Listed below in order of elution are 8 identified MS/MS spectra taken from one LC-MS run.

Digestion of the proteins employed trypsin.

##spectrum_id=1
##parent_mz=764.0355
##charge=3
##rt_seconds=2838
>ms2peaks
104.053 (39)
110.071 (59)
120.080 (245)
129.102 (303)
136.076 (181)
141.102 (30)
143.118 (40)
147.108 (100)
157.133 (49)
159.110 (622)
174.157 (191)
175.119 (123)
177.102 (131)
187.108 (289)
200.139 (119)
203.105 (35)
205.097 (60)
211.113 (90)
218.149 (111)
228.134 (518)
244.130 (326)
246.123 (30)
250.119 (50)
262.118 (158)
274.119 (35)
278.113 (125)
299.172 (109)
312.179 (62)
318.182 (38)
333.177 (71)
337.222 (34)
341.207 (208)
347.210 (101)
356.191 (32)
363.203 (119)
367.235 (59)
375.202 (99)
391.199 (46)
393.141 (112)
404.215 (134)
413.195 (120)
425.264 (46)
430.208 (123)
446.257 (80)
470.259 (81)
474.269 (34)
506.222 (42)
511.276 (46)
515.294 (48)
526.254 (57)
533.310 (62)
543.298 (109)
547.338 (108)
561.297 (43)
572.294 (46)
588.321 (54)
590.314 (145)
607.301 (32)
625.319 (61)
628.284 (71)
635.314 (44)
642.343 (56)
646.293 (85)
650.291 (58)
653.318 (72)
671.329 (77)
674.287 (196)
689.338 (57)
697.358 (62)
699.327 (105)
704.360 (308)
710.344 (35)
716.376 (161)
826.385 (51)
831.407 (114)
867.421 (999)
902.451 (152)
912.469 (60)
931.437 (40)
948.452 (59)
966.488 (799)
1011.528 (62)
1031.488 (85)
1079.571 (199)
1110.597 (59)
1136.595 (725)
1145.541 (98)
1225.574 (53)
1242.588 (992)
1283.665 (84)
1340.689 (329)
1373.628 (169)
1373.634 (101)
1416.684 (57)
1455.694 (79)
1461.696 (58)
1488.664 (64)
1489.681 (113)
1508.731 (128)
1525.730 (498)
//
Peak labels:
- 104.053: imm(M)
- 110.071: imm(H)
- 136.076: imm(Y)
- 175.119: y(1)
- 200.139: a(2)
- 228.134: b(2)
- 299.172: int. NLA
- 312.179: y(2)
- 391.199: int. INY
- 393.141: int. NYD
- 425.264: y(3)
- 506.222: int. INYD
- 588.321: y(4)
- 716.376: y(5)
- 831.407: y(6)
- 902.451: y(7)
- 1031.488: y(8)
- 1145.541: y(9)
- 1225.574: y(10)-NH3
- 1242.588: y(10)
- 1373.628: y(11)
- 1488.664: y(12)
Candidate: INLAINYDMPNEADQYLHR [99%]
Modifications: none
Monoisotopic mass: 2289.0848 Da
Precursor mass error: -0.1 ppm
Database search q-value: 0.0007

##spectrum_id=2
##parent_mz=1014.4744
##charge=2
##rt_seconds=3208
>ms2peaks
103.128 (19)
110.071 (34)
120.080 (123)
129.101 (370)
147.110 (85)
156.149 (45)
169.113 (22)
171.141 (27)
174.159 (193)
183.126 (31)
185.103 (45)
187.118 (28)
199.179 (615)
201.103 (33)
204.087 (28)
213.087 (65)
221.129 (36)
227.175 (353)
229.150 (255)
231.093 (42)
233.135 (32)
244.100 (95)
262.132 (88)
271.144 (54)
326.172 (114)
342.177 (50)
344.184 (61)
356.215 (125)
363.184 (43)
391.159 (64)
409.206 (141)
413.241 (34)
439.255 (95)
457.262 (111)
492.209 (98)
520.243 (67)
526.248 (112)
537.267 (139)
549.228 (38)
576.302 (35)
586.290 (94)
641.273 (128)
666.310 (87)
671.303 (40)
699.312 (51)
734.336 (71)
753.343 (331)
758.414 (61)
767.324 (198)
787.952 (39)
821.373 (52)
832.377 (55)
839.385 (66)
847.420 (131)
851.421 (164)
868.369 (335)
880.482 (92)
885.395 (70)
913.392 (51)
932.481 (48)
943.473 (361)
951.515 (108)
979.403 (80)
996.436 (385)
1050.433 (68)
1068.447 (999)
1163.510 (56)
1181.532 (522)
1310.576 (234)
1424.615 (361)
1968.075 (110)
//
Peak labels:
- 120.080: imm(F)
- 129.101: y(1)-H2O
- 199.179: a(2)
- 227.175: b(2)
- 326.172: int. IET-H2O
- 344.184: int. IET
- 356.215: b(3)
- 391.159: int. FNE
- 409.206: y(3)
- 439.255: b(4)-H2O
- 457.262: b(4)
- 492.209: int. ETFN
- 520.243: y(4)-NH3
- 537.267: y(4)
- 666.310: y(5)
- 753.343: y(6)
- 847.420: b(7)
- 868.369: y(7)
- 943.473: b(8)-NH3
- 979.403: y(8)-H2O
- 1050.433: y(9)-H2O
- 1068.447: y(9)
- 1163.510: y(10)-H2O
- 1181.532: y(10)
- 1310.576: y(11)
- 1424.615: y(12)
Candidate: LIETFNEIAEDSEQFDK [99%]
Modifications: none
Monoisotopic mass: 2026.9371 Da
Precursor mass error: -1.4 ppm
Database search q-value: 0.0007

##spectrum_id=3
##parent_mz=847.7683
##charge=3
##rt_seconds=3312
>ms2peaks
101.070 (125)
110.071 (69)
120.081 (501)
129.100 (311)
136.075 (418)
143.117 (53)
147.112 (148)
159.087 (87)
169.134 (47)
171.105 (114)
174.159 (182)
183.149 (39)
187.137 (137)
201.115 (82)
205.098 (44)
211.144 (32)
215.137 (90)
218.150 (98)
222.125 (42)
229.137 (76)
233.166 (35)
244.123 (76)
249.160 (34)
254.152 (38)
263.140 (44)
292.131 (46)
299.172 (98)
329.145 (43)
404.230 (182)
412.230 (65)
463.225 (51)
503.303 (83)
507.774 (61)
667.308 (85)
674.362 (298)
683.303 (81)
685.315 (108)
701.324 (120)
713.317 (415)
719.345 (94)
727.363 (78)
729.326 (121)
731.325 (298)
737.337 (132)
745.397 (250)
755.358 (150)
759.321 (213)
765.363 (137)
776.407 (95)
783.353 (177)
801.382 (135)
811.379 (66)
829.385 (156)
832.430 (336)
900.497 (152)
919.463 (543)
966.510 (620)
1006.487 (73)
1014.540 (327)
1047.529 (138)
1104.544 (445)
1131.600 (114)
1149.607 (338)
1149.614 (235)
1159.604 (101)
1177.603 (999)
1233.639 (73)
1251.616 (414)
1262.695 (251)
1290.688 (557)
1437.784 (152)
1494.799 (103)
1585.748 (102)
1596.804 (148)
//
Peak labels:
- 101.070: imm(Q)
- 120.081: imm(F)
- 136.075: imm(Y)
- 143.117: a(2)
- 147.112: y(1)
- 205.098: int. FG
- 218.150: y(2)
- 254.152: b(3)-H2O
- 404.230: y(3)
- 503.303: y(4)
- 507.774: b(9) 2+
- 674.362: y(6)
- 745.397: y(7)
- 832.430: y(8)
- 900.497: b(8)
- 919.463: y(9)
- 1014.540: b(9)
- 1047.529: y(10)
- 1104.544: y(11)
- 1149.607: a(10)
- 1159.604: b(10)-H2O
- 1177.603: b(10)
- 1251.616: y(12)
- 1262.695: a(11)
- 1290.688: b(11)
- 1494.799: b(13)
Candidate: IGTLFRPDNYIFGQSSAGNVWAK [99%]
Modifications: none
Monoisotopic mass: 2540.2812 Da
Precursor mass error: +0.7 ppm
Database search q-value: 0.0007

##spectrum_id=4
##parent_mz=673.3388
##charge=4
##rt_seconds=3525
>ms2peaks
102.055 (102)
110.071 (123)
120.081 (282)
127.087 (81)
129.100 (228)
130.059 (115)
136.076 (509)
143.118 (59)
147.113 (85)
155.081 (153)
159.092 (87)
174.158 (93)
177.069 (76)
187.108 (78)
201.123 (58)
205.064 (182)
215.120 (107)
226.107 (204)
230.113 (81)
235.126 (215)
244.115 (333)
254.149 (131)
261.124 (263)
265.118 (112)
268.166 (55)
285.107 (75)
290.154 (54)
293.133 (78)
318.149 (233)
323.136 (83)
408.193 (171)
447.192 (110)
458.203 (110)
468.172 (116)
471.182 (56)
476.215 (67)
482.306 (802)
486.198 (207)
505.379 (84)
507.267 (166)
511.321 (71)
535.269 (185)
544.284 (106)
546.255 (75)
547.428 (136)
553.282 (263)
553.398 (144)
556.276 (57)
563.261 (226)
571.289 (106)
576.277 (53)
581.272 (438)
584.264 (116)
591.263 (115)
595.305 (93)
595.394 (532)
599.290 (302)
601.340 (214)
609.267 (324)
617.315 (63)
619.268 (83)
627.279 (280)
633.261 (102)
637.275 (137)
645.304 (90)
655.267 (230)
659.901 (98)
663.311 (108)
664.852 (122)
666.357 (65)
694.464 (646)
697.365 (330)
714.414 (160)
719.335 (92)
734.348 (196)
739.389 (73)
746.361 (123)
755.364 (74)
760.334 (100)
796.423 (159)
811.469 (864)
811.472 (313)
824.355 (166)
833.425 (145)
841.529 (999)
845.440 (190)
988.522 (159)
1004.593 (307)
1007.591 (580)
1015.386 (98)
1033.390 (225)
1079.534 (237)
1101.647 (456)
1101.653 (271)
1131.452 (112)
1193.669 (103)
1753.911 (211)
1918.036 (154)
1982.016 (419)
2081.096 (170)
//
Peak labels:
- 102.055: imm(E)
- 110.071: imm(H)
- 136.076: imm(Y)
- 147.113: y(1)
- 159.092: imm(W)
- 177.069: a(2)
- 205.064: b(2)
- 254.149: b(3)-CH4SO
- 290.154: a(3)
- 318.149: b(3)
- 447.192: b(4)
- 471.182: int. M(+15.99)HW
- 546.255: b(5)-CH4SO
- 584.264: int. LM(+15.99)HW
- 714.414: y(6)
- 739.389: y(12) 2+
- 811.469: y(7)
- 824.355: b(7)
- 1007.591: y(9)
- 1193.669: y(10)
- 1753.911: y(14)
- 1918.036: y(16)-CH4SO
- 1982.016: y(16)
- 2081.096: y(17)
Candidate: M(+15.99)GLEYVDLYLM(+15.99)HWPVPLKDNPK [99%]
Modifications: oxidation on M1 and oxidation on M11
Monoisotopic mass: 2689.3284 Da
Precursor mass error: -0.9 ppm
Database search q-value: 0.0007

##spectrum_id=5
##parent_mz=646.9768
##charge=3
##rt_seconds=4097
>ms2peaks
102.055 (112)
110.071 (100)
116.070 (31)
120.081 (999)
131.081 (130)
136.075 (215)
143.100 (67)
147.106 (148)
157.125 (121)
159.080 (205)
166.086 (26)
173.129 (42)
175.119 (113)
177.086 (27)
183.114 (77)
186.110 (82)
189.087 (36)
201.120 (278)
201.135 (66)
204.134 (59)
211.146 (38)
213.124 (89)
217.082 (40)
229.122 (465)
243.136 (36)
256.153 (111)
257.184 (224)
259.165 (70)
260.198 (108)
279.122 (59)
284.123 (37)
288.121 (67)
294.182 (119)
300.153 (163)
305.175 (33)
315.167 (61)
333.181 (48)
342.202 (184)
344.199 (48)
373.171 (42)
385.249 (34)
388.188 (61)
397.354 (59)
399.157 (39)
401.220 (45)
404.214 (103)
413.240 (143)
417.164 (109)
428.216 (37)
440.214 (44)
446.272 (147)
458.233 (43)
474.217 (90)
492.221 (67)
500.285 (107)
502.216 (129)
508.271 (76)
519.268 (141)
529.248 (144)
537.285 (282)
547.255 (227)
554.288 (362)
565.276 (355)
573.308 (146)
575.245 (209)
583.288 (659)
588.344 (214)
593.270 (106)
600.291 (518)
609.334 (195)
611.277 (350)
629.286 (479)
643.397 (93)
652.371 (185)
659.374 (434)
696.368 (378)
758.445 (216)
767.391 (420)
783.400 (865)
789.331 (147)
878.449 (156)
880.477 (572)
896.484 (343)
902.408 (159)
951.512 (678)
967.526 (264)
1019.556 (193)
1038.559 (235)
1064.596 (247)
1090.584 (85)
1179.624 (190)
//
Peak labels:
- 102.055: imm(E)
- 120.081: imm(F)
- 189.087: a(2)
- 204.134: y(2)
- 217.082: b(2)
- 315.167: y(3)-H2O
- 333.181: y(3)
- 404.214: y(4)
- 537.285: y(12)-NH3 2+
- 588.344: y(6)
- 659.374: y(7)
- 758.445: y(8)
- 767.391: y(17)-H2O 2+
- 1019.556: y(11)
- 1090.584: y(12)
Candidate: DTNGAGDAFAGGFVAALAEGK [90%]
Modifications: none
Monoisotopic mass: 1937.9119 Da
Precursor mass error: -1.7 ppm
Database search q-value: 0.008
Another precursor seems to contribute: SAEEVASDIAALSSYGTIR, charge 3, m/z 647.32; its peaks: y(1) 175.119, b(3) 288.121, b(4) 417.164, y(4) 446.272, y(5) 609.334, y(6) 696.368, y(7) 783.400, b(8) 789.331, y(8) 896.484, b(9) 902.408, y(9) 967.526, y(10) 1038.559

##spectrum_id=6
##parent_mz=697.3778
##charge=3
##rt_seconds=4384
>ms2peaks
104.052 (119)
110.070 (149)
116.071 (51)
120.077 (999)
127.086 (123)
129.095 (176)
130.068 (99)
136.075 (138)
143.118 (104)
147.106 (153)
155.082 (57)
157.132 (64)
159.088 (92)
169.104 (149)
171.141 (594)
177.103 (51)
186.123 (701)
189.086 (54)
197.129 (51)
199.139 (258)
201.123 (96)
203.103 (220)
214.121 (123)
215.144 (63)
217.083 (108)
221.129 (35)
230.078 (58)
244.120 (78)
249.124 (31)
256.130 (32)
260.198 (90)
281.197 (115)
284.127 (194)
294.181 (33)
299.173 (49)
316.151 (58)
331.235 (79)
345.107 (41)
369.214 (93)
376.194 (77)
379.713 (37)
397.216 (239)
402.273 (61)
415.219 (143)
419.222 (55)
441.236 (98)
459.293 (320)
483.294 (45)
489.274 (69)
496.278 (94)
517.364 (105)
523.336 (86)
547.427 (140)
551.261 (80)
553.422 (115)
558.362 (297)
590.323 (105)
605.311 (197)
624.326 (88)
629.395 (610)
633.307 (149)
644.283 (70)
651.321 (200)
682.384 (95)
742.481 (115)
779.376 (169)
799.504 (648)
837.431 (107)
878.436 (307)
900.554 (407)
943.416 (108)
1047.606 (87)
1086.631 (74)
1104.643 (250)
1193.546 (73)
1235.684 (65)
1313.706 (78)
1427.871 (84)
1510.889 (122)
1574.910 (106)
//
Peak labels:
- 104.052: imm(M)
- 260.198: y(2)
- 299.173: int. AVGA
- 316.151: int. VDT
- 331.235: y(3)
- 402.273: y(4)
- 415.219: b(4)
- 441.236: int. PITE
- 459.293: y(5)
- 558.362: y(6)
- 629.395: y(7)
- 742.481: y(8)
- 799.504: y(9)
- 837.431: b(8)-H2O
- 900.554: y(10)
- 1086.631: y(12)-H2O
- 1104.643: y(12)
- 1235.684: y(13)
Candidate: VVDTPITEMGFTGLAVGAALK [99%]
Modifications: none
Monoisotopic mass: 2089.1129 Da
Precursor mass error: -0.6 ppm
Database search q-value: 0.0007

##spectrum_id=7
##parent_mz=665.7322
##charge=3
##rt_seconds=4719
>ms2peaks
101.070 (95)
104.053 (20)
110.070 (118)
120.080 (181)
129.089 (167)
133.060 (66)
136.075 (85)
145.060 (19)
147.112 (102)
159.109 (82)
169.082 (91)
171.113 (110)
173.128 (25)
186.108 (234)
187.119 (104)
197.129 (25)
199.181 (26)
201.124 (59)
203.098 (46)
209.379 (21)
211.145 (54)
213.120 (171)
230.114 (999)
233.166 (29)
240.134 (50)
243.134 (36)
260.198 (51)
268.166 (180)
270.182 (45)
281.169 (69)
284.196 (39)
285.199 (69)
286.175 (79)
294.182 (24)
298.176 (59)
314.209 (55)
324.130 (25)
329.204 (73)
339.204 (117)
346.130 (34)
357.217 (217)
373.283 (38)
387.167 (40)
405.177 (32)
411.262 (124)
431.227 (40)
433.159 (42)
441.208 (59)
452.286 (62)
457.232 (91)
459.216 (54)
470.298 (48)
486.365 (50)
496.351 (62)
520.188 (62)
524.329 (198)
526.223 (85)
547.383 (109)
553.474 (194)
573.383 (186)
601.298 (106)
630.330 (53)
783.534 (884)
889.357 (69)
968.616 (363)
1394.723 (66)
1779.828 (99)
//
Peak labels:
- 101.070: imm(Q)
- 147.112: y(1)
- 260.198: y(2)
- 268.166: b(3)-H2O
- 270.182: int. VAV
- 284.196: int. AVL
- 286.175: b(3)
- 298.176: int. PLS
- 314.209: int. LSL
- 339.204: b(4)-H2O
- 357.217: b(4)
- 373.283: y(3)
- 411.262: int. PLSL
- 486.365: y(4)
- 783.534: y(7)
- 968.616: y(9)
Candidate: VSVAVLGSSGGIGQPLSLLLK [85%]
Modifications: none
Monoisotopic mass: 1994.1776 Da
Precursor mass error: -1.4 ppm
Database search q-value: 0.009

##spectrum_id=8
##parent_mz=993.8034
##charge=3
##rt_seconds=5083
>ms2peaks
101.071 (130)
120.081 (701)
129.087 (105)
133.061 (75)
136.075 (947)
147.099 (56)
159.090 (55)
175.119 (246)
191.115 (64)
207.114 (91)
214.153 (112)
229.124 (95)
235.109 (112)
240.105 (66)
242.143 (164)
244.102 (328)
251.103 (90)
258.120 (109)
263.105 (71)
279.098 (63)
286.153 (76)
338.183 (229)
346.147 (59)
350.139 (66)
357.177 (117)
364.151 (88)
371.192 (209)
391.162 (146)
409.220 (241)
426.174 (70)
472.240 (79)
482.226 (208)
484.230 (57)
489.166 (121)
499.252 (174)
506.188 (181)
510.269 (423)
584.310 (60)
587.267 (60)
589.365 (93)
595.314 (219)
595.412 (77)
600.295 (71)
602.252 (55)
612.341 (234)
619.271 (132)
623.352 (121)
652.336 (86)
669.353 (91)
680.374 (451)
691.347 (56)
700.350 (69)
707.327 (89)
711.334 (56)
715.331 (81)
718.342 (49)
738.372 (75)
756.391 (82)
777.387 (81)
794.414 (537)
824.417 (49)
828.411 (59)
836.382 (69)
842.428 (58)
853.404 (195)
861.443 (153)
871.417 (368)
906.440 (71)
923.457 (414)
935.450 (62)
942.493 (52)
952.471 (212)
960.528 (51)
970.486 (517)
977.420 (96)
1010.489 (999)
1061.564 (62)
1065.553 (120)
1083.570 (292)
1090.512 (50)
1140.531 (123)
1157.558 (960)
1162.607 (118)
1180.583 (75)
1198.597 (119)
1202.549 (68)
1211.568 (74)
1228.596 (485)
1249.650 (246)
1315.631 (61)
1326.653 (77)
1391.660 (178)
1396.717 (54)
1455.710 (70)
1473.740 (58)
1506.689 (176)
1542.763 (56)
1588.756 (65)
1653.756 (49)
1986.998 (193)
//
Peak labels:
- 101.071: a(1)
- 120.081: imm(F)
- 136.075: imm(Y)
- 175.119: y(1)
- 207.114: int. YA-CO
- 214.153: a(2)
- 235.109: int. YA
- 251.103: int. DY-CO
- 263.105: int. FD
- 279.098: int. DY
- 338.183: y(2)
- 357.177: int. LDQ
- 364.151: int. FSE
- 371.192: b(3)
- 391.162: int. DQF
- 409.220: y(3)
- 482.226: b(4)-NH3
- 499.252: b(4)
- 506.188: int. DQFD
- 510.269: y(4)
- 595.314: b(5)-NH3
- 612.341: b(5)
- 623.352: y(5)
- 652.336: b(6)-NH3
- 669.353: b(6)
- 680.374: y(6)
- 738.372: b(7)-H2O
- 756.391: b(7)
- 777.387: y(7)-NH3
- 794.414: y(7)
- 853.404: b(8)-H2O
- 871.417: b(8)
- 906.440: y(8)-NH3
- 923.457: y(8)
- 942.493: a(9)
- 952.471: b(9)-H2O
- 970.486: b(9)
- 1010.489: y(9)
- 1065.553: b(10)-H2O
- 1083.570: b(10)
- 1140.531: y(10)-NH3
- 1157.558: y(10)
- 1180.583: b(11)-H2O
- 1198.597: b(11)
- 1211.568: y(11)-NH3
- 1228.596: y(11)
- 1326.653: b(12)
- 1391.660: y(12)
- 1455.710: b(13)-H2O
- 1506.689: y(13)
- 1588.756: b(14)
- 1653.756: y(14)
Candidate: QLEQLGSDVLDQFDYAFSENGLTAYR [99%]
Modifications: none
Monoisotopic mass: 2978.3934 Da
Precursor mass error: -1.7 ppm
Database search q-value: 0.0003